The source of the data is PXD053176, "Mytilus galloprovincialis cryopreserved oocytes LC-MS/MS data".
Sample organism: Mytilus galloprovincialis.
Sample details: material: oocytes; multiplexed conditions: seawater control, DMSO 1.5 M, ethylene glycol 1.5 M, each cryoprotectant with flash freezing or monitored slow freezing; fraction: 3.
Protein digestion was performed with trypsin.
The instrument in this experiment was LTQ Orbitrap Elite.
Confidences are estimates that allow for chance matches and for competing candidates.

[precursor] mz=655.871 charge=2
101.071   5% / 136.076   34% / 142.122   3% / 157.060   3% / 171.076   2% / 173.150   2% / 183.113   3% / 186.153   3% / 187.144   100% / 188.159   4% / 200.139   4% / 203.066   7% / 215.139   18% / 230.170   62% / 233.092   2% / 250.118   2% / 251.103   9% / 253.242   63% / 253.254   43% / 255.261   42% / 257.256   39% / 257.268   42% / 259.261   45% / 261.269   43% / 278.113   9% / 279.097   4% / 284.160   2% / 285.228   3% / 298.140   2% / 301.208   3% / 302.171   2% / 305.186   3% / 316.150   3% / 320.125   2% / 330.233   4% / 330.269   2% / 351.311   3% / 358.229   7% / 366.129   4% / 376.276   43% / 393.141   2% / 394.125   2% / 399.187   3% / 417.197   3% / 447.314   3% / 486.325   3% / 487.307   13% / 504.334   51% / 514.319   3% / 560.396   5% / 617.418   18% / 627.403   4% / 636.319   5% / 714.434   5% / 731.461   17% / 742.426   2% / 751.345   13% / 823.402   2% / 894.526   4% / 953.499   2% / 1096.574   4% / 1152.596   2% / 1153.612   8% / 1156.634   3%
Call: [+229.1629]-QYDDAIK[+229.1629] (confidence 25%) or [+229.1629]-QYDDLAK[+229.1629] (confidence 15%)
Different peptides fit this precursor.
Neutral mass: 1309.727 Da
Explained peaks, taking the likeliest candidate: y1 = 376.276, y3 = 560.396, b1 = 358.229, b3 = 636.319, b4 = 751.345, a1 = 330.233, Imm-Q = 101.071, Imm-Y = 136.076, tag ion = 230.170